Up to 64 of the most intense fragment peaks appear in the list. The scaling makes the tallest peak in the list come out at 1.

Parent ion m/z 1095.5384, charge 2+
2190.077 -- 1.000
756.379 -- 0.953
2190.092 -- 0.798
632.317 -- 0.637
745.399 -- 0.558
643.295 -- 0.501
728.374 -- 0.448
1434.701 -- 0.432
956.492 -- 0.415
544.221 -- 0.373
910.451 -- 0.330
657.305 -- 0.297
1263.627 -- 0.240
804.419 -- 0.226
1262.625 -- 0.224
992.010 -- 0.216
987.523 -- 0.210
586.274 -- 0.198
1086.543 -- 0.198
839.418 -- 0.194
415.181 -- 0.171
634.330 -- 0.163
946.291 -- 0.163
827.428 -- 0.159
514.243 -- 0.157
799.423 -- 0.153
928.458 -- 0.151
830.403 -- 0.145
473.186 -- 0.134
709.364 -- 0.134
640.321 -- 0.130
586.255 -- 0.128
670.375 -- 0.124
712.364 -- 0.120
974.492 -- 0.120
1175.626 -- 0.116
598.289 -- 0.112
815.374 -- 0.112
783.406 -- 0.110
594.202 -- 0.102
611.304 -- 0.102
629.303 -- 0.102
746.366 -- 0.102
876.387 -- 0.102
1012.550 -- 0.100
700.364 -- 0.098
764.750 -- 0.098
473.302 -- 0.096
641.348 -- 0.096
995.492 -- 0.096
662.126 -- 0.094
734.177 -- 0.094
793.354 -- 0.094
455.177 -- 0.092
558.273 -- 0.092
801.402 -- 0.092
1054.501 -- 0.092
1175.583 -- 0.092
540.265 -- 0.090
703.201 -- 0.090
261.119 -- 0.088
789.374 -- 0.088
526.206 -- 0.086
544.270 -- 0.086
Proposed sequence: IEDDIAVTASGMELLTC[Carbamidomethyl]VPR [99%]
Mods: carbamidomethylation on C17; Theoretical neutral mass: 2189.0708 Da; Precursor mass error: -3.9 ppm; Explained intensity: 51%; Bond coverage: 9 of 19; Neutral mass: 2189.062 Da; Residues the ladder does not order: I1-D4, T8-A9, G11-M12, E13-L14, T16-R20
Fragment ions: 415.181 int(DDIA), 455.177 b4-H2O, 473.186 b4, 514.243 y4-NH3, 558.273 a5, 586.274 b5, 632.317 y5, 657.305 b6, 728.374 y6-NH3, 745.399 y6, 756.379 b7, 839.418 b8-H2O, 910.451 b9-H2O, 928.458 b9, 987.523 y8, 1054.501 b11-H2O, 1086.543 prec-H2O++, 1175.583 y10, 1262.625 y11, 1263.627 y11 isotope, 1434.701 y13, 2190.077 prec

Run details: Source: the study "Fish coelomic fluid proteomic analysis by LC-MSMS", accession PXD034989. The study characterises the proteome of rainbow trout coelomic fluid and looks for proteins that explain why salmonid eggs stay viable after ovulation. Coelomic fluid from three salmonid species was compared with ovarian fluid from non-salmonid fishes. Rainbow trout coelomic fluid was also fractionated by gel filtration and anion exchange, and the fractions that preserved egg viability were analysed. Proteins were proteolysed with trypsin. Run on timsTOF Pro.